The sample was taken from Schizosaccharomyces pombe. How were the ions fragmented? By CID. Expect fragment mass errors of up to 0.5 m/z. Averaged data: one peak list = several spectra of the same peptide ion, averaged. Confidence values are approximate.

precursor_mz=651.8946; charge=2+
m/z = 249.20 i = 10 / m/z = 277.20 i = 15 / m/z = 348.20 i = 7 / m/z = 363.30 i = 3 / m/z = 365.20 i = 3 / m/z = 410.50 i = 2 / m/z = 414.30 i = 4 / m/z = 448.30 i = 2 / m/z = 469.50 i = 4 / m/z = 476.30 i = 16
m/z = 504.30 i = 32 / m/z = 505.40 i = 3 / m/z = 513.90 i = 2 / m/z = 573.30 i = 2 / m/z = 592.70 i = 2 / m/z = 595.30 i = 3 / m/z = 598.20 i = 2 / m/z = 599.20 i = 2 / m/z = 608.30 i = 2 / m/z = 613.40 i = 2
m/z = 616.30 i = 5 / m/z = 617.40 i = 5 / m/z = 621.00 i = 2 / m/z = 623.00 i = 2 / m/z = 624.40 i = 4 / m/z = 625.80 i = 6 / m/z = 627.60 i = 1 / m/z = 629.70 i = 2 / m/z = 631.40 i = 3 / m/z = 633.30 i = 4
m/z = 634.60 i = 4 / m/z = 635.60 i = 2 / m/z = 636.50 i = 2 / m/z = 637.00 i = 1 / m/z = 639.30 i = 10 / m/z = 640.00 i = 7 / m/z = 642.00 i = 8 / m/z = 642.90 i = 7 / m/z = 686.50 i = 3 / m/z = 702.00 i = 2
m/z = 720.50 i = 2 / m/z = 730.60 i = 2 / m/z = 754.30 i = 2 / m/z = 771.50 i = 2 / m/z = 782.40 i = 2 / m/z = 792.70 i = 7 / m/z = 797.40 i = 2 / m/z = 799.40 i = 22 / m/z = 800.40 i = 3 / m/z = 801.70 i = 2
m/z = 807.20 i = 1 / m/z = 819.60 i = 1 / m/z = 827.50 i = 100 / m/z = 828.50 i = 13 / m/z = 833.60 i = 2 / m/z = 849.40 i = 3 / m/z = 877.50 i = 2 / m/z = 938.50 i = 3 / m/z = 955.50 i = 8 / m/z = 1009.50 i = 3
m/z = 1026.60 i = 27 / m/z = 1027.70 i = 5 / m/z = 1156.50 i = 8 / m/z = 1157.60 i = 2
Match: IYAQPLLPFIK
Posterior probability: 0.99
Competing matches: -
PTMs: none | Elemental formula: C66H103N13O14 | Calculated mass: 1301.7747 Da | Share of listed intensity explained: 70% | Bond coverage: 8 of 10 | Taxon: Schizosaccharomyces pombe | Order taken from the database: P8-I10
Fragment ions:
m/z = 249.20 i = 10 id = a_2 / m/z = 277.20 i = 15 id = b_2 / m/z = 348.20 i = 7 id = b_3 / m/z = 363.30 i = 3 id = ? / m/z = 365.20 i = 3 id = ? / m/z = 410.50 i = 2 id = ? / m/z = 414.30 i = 4 id = y_7++ / m/z = 448.30 i = 2 id = a_4 / m/z = 469.50 i = 4 id = ? / m/z = 476.30 i = 16 id = b_4
m/z = 504.30 i = 32 id = y_4 / m/z = 505.40 i = 3 id = y_4 13C / m/z = 513.90 i = 2 id = ? / m/z = 573.30 i = 2 id = b_5 / m/z = 592.70 i = 2 id = ? / m/z = 595.30 i = 3 id = y_10++ / m/z = 598.20 i = 2 id = ? / m/z = 599.20 i = 2 id = ? / m/z = 608.30 i = 2 id = ? / m/z = 613.40 i = 2 id = ?
m/z = 616.30 i = 5 id = ? / m/z = 617.40 i = 5 id = ? / m/z = 621.00 i = 2 id = ? / m/z = 623.00 i = 2 id = ? / m/z = 624.40 i = 4 id = ? / m/z = 625.80 i = 6 id = ? / m/z = 627.60 i = 1 id = ? / m/z = 629.70 i = 2 id = ? / m/z = 631.40 i = 3 id = ? / m/z = 633.30 i = 4 id = ?
m/z = 634.60 i = 4 id = ? / m/z = 635.60 i = 2 id = ? / m/z = 636.50 i = 2 id = ? / m/z = 637.00 i = 1 id = ? / m/z = 639.30 i = 10 id = ? / m/z = 640.00 i = 7 id = ? / m/z = 642.00 i = 8 id = ? / m/z = 642.90 i = 7 id = ? / m/z = 686.50 i = 3 id = b_6 / m/z = 702.00 i = 2 id = ?
m/z = 720.50 i = 2 id = ? / m/z = 730.60 i = 2 id = y_6 / m/z = 754.30 i = 2 id = ? / m/z = 771.50 i = 2 id = ? / m/z = 782.40 i = 2 id = b_7-NH3 / m/z = 792.70 i = 7 id = ? / m/z = 797.40 i = 2 id = ? / m/z = 799.40 i = 22 id = b_7 / m/z = 800.40 i = 3 id = b_7 13C / m/z = 801.70 i = 2 id = ?
m/z = 807.20 i = 1 id = ? / m/z = 819.60 i = 1 id = ? / m/z = 827.50 i = 100 id = y_7 / m/z = 828.50 i = 13 id = y_7 13C / m/z = 833.60 i = 2 id = ? / m/z = 849.40 i = 3 id = ? / m/z = 877.50 i = 2 id = ? / m/z = 938.50 i = 3 id = y_8-NH3 / m/z = 955.50 i = 8 id = y_8 / m/z = 1009.50 i = 3 id = y_9-NH3
m/z = 1026.60 i = 27 id = y_9 / m/z = 1027.70 i = 5 id = y_9 13C / m/z = 1156.50 i = 8 id = b_10 / m/z = 1157.60 i = 2 id = b_10 13C